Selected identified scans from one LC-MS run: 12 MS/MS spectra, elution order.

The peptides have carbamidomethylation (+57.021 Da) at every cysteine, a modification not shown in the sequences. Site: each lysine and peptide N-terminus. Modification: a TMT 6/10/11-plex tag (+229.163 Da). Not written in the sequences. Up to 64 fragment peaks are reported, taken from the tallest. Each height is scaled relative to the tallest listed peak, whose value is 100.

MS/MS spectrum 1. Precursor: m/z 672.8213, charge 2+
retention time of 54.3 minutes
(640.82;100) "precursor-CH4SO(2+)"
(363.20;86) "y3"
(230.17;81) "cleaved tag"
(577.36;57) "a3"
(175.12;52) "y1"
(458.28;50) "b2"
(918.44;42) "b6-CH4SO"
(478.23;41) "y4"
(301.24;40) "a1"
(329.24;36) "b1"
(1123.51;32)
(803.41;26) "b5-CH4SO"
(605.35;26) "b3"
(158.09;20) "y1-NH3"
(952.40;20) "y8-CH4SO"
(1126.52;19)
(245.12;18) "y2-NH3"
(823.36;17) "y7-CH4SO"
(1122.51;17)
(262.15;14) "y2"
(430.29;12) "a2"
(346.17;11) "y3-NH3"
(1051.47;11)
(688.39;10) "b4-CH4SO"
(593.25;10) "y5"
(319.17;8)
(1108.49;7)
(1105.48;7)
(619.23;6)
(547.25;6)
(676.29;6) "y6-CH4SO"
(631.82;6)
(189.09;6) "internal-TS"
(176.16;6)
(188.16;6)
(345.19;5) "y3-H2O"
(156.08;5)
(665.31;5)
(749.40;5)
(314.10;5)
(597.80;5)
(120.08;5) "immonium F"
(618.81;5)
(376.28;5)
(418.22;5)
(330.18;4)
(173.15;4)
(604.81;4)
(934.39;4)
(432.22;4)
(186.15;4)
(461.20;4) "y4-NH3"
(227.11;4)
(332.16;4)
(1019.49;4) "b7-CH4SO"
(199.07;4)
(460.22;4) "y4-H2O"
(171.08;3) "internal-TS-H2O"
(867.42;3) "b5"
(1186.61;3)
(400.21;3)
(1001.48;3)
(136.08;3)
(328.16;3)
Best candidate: VEFM(ox)DDTSR
Confidence: very strong

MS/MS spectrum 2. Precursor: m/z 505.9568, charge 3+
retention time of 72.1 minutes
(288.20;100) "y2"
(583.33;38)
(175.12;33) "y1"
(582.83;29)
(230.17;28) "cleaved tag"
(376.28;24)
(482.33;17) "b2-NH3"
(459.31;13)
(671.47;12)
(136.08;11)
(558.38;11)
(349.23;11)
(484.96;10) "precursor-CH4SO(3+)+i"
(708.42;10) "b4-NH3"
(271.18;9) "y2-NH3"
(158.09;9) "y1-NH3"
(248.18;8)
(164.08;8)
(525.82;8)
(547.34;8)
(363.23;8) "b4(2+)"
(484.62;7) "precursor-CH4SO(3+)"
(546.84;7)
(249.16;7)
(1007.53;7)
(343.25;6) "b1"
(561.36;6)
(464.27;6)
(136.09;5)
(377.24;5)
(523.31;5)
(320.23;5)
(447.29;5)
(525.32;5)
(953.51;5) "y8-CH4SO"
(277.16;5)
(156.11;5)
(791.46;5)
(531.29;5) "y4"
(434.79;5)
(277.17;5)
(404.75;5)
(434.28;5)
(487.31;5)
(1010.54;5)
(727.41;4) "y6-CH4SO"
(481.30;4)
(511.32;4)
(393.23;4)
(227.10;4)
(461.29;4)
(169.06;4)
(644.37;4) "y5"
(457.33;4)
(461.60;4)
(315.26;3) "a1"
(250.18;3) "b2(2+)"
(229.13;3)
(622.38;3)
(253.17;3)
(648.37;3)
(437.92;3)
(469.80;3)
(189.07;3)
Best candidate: LRPEM(ox)LQDLR
Confidence: very strong

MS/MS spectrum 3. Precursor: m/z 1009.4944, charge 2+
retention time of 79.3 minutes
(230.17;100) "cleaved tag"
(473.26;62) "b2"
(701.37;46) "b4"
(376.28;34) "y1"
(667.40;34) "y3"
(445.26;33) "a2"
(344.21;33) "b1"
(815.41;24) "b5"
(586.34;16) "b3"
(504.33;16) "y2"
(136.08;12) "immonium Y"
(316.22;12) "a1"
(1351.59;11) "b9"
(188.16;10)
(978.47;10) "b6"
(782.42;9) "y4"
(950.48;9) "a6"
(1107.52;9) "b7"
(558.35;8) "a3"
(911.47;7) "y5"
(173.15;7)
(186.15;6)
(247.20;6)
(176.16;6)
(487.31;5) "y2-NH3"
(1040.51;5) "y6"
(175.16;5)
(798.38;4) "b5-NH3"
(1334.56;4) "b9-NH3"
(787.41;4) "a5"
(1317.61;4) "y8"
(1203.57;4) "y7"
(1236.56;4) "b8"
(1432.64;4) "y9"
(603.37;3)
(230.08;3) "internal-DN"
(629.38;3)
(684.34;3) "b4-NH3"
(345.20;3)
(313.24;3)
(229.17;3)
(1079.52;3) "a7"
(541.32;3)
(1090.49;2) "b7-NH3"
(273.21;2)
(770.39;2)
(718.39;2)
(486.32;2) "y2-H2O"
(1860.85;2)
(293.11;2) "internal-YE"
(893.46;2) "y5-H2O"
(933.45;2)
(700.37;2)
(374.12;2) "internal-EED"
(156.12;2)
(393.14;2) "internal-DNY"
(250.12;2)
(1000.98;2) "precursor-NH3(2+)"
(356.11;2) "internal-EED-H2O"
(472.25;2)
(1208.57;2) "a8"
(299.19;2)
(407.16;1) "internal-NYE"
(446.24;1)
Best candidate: NEIDNYEEDYQK
Confidence: very strong

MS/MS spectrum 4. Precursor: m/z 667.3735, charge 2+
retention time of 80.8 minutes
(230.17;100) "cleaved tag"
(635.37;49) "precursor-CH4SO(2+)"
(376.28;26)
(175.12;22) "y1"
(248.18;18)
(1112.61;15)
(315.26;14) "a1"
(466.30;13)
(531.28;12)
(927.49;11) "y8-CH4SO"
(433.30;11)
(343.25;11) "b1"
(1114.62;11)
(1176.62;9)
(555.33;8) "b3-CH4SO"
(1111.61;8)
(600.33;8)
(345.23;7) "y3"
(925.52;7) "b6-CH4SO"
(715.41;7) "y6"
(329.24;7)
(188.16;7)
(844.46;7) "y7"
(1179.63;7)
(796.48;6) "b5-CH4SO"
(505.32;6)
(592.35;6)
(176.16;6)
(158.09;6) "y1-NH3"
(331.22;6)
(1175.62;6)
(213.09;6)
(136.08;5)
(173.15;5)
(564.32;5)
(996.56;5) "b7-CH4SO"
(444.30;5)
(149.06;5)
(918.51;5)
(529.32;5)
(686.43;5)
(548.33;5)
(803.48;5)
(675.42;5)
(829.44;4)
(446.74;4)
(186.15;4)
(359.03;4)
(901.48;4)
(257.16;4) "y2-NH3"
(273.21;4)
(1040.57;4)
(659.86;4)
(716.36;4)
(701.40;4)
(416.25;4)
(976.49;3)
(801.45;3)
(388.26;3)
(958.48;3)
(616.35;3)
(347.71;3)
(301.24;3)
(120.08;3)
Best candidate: LM(ox)ELQEAVR
Confidence: strong

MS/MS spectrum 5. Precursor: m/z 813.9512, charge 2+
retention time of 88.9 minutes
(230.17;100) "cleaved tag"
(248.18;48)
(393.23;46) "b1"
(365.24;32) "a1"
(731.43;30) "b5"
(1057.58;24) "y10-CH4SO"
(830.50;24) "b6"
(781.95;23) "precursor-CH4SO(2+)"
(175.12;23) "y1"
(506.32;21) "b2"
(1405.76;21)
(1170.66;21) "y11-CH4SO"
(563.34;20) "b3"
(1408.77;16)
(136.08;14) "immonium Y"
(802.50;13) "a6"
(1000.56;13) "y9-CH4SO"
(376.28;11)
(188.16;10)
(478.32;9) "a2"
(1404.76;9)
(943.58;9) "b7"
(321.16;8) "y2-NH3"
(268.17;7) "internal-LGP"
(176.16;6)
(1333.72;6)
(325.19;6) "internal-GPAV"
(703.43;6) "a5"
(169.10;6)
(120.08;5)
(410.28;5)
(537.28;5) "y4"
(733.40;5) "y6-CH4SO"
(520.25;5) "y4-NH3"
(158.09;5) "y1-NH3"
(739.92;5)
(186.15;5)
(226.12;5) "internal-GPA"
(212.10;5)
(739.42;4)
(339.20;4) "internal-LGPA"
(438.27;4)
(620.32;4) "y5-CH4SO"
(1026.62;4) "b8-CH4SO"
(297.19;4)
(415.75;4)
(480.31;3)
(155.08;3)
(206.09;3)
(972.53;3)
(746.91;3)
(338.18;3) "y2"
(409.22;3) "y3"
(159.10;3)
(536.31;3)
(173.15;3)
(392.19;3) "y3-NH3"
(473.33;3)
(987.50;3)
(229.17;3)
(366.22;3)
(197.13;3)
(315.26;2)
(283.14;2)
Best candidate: YLGPAVLM(ox)QAYR
Confidence: very strong

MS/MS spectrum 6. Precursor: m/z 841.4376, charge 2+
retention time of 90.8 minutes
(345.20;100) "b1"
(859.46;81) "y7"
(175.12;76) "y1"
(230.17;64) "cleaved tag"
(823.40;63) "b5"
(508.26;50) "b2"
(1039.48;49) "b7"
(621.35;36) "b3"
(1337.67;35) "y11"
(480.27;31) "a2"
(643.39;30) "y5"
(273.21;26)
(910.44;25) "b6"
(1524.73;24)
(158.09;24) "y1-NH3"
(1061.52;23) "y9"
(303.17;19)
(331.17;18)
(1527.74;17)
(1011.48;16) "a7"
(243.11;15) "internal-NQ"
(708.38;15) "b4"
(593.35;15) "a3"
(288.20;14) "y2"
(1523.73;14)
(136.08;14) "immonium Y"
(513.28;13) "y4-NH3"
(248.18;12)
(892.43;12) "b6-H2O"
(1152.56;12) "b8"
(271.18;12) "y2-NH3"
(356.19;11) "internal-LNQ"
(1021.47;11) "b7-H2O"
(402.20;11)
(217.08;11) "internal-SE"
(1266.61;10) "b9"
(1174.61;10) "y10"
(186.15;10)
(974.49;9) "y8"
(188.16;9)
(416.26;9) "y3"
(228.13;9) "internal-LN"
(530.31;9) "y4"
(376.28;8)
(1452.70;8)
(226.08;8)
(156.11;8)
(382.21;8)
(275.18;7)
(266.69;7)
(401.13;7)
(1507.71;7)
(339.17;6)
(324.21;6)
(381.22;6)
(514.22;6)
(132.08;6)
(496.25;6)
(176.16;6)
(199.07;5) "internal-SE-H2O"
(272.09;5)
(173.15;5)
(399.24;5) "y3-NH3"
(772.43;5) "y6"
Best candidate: DYLSDSELNQLR
Confidence: very strong

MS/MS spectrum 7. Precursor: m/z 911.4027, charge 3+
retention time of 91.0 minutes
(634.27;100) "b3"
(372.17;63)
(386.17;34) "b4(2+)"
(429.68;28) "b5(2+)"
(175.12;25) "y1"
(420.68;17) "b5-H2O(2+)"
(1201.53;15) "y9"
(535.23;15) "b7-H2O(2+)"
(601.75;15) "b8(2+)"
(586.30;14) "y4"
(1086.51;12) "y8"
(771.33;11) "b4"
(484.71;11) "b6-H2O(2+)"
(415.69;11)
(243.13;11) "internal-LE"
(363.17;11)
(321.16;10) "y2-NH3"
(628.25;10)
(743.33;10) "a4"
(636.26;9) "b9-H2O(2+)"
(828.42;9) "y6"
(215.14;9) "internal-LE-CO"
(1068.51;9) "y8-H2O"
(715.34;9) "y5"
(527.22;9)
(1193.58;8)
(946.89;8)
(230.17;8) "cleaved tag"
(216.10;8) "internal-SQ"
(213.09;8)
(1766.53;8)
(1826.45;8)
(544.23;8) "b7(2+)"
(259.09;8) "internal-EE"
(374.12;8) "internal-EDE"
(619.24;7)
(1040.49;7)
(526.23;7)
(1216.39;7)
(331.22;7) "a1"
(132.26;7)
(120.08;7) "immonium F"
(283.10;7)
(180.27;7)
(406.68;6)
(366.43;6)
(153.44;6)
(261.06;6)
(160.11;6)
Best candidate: ECDHSQTDSLEDEEIETFYR
Confidence: very strong

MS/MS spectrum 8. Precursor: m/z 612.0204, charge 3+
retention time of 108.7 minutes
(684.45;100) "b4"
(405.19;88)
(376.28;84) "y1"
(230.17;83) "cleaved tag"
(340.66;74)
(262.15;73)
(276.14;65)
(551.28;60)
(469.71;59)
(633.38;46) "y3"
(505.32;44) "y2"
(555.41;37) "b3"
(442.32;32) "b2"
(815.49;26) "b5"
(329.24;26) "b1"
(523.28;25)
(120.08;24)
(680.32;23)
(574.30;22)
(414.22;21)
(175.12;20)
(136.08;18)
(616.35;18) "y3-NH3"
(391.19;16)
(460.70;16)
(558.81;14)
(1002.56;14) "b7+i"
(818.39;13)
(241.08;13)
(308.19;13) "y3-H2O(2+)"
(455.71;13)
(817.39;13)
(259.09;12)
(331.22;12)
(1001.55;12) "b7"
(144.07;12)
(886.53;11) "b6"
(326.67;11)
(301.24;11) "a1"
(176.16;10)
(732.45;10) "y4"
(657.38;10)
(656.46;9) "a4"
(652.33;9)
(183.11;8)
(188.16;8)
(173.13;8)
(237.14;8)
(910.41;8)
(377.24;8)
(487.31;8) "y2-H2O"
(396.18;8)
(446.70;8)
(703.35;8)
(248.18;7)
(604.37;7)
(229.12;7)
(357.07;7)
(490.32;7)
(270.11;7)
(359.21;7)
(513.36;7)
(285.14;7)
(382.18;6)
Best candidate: VLIEMADTVQEK
Confidence: very strong

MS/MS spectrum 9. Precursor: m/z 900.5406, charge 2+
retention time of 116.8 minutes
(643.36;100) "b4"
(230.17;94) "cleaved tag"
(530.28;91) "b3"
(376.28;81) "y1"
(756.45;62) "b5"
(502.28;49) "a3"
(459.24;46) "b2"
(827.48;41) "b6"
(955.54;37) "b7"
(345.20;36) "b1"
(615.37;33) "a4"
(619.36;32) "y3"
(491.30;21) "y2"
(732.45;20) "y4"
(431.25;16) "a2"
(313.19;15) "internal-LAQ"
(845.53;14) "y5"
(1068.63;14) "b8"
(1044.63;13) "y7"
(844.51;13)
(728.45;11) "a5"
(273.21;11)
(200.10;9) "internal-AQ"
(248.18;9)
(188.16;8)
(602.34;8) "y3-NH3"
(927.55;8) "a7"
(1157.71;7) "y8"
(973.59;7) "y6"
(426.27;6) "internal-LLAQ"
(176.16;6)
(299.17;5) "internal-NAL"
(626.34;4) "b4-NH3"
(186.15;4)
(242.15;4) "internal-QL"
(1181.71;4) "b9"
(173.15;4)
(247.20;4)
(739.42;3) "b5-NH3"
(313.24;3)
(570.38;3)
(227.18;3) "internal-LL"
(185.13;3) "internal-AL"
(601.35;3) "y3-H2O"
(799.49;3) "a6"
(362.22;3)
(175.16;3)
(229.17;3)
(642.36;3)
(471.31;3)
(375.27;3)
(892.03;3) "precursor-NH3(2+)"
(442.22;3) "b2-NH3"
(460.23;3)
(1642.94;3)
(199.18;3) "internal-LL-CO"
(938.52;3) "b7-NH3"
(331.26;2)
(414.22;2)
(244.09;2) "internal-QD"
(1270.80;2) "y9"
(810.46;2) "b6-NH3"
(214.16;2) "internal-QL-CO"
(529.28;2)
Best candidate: DNALLAQLIQDK
Confidence: very strong

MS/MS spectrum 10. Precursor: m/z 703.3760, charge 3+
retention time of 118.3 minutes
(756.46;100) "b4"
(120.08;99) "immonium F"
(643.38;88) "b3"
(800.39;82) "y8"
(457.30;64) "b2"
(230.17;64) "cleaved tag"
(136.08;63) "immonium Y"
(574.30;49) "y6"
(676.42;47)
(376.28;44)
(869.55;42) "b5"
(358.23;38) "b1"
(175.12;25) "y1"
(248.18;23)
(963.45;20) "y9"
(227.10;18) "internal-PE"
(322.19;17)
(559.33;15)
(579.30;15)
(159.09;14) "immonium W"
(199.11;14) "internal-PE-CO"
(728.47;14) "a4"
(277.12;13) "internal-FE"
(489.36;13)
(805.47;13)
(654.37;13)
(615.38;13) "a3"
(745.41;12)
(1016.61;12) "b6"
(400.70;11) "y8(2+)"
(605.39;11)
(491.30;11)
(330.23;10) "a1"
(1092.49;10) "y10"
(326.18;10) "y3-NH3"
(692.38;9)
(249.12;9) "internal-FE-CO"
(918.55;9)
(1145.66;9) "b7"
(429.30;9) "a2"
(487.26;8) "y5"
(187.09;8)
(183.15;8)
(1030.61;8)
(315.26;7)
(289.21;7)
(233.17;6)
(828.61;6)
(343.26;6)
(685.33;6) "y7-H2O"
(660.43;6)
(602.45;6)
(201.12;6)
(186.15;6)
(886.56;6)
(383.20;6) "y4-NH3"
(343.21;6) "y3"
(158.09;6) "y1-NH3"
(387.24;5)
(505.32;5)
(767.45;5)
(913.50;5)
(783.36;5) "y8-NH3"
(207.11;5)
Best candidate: QVWLLFEYPESSGPAR
Confidence: very strong

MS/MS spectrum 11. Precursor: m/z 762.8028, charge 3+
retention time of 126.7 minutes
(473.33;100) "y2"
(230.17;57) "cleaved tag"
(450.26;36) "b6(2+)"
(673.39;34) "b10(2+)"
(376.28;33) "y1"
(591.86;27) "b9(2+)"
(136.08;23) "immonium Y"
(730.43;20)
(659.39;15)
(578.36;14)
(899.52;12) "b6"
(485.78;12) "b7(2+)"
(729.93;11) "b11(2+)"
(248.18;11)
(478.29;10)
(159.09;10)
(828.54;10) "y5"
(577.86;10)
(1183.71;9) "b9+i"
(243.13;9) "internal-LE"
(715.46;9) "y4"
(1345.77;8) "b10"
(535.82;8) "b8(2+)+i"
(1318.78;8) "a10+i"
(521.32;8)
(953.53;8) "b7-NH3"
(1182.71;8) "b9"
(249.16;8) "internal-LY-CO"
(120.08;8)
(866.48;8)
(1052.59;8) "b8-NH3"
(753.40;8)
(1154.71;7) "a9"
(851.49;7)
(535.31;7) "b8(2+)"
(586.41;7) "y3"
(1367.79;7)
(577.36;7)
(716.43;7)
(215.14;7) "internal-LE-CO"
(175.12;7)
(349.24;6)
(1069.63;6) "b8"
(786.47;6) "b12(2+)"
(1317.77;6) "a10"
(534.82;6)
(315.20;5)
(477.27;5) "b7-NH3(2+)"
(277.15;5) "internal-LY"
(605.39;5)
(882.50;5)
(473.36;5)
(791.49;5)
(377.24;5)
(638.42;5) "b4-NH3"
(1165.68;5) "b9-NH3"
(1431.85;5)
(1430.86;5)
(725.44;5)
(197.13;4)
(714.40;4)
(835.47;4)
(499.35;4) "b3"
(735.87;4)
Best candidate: GLVREDAVLYLLEIPK
Confidence: very strong

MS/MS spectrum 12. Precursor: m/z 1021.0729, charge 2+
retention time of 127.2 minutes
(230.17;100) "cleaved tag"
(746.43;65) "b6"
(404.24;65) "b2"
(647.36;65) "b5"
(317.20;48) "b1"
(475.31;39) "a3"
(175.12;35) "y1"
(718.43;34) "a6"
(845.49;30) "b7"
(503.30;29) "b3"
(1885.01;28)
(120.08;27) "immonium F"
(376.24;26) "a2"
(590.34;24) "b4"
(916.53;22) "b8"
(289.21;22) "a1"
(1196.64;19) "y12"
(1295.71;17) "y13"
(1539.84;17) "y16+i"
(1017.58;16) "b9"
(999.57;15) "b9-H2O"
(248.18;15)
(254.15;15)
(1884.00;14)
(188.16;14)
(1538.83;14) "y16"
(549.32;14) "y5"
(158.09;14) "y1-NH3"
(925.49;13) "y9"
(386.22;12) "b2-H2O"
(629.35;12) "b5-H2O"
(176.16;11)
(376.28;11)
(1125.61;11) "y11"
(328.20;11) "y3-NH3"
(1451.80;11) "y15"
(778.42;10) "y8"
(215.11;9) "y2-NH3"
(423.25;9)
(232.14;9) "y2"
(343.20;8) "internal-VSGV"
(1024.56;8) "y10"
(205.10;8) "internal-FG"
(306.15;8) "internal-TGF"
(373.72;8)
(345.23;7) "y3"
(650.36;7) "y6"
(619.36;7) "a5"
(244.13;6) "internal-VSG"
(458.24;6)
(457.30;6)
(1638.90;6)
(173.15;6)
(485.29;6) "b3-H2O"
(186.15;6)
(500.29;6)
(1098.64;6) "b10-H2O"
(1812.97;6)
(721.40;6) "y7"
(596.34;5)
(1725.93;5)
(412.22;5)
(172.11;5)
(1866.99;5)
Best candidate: SSVSGVVATVFGATGFLGR
Confidence: very strong

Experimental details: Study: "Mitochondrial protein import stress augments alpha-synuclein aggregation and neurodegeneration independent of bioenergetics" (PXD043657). Taxonomy: Mus musculus. Sample details: material: spinal cord, Triton X-100 insoluble fraction; extract: 0.5% Triton X-100 insoluble fraction. Peptides were produced with trypsin as the protease. Acquisition instrument: Orbitrap Fusion Lumos.